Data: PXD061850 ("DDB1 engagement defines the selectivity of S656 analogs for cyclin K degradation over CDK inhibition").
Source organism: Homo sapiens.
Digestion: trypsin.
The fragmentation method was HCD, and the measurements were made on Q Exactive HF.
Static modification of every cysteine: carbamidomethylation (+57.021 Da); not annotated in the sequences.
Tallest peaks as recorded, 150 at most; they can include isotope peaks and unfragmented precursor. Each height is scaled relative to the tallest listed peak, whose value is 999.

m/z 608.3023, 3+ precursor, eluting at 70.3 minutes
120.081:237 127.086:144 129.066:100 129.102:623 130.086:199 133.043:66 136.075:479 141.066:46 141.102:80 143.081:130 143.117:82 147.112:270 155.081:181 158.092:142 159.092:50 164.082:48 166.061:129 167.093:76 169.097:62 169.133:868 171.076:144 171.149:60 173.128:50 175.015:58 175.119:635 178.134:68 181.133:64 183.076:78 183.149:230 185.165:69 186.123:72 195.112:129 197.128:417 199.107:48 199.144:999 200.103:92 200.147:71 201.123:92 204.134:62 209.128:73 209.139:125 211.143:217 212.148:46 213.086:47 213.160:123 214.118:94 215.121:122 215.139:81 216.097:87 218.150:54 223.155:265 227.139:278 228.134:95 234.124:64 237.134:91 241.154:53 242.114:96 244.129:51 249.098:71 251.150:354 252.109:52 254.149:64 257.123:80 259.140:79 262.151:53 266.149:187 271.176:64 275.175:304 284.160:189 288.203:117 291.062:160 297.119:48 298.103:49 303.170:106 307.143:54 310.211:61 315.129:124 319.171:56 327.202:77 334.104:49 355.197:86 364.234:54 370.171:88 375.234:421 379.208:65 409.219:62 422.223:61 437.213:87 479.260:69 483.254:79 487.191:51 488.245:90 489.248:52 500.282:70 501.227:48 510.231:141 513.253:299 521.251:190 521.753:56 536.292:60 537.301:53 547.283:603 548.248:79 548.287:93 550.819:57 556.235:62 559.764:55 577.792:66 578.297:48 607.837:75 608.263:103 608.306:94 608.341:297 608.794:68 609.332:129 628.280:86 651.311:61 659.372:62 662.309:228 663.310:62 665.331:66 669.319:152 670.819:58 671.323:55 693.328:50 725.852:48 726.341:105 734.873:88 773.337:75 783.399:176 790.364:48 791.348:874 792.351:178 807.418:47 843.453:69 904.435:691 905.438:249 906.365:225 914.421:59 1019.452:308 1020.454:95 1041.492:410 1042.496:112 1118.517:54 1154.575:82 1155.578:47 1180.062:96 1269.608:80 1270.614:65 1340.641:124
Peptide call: [+26.0157]-LSGAQADLHIEDGDSIR
Confidence in the match: 85%
Modified residues: an acetaldehyde adduct on the N-terminus
Monoisotopic mass: 1821.8857 Da
Precursor error: -0.3 ppm
Bonds covered: 14 of 16
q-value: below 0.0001
Source protein: Persulfide dioxygenase ETHE1, mitochondrial (ETHE1, O95571)
Protein's organism: Homo sapiens
Stretches of unproven order: L1-S2, G13-D14
Explained peaks: 129.07 (int. GA) | 158.09 (y1-NH3) | 173.13 (int. SI-CO) | 175.12 (y1) | 199.14 (a2) | 200.10 (int. AQ) | 200.15 (a2 isotope) | 201.12 (int. SI) | 209.13 (b2-H2O) | 216.10 (int. SGA) | 223.16 (int. LH-CO) | 227.14 (b2) | 251.15 (int. LH) | 257.12 (int. GAQ) | 266.15 (b3-H2O) | 271.18 (y2-NH3) | 284.16 (b3) | 288.20 (y2) | 315.13 (int. QAD) | 327.20 (a4) | 355.20 (b4) | 364.23 (int. LHI) | 375.23 (y3) | 437.21 (int. ADLH) | 479.26 (int. DLHI) | 483.25 (b5) | 521.25 (y9++) | 521.75 (y9++ isotope) | 547.28 (y5) | 548.29 (y5 isotope) | 577.79 (y10++) | 578.30 (y10++ isotope) | 608.31 (parent+++) | 651.31 (b7-H2O) | 662.31 (y6) | 663.31 (y6 isotope) | 669.32 (b7) | 670.82 (y12++) | 671.32 (y12++ isotope) | 725.85 (y13-H2O++) | 726.34 (y13-NH3++) | 773.34 (y7-H2O) | 790.36 (y15-NH3++) | 791.35 (y7) | 792.35 (y7 isotope) | 904.44 (y8) | 905.44 (y8 isotope) | 1041.49 (y9) | 1042.50 (y9 isotope) | 1154.58 (y10) | 1155.58 (y10 isotope) | 1269.61 (y11) | 1270.61 (y11 isotope) | 1340.64 (y12)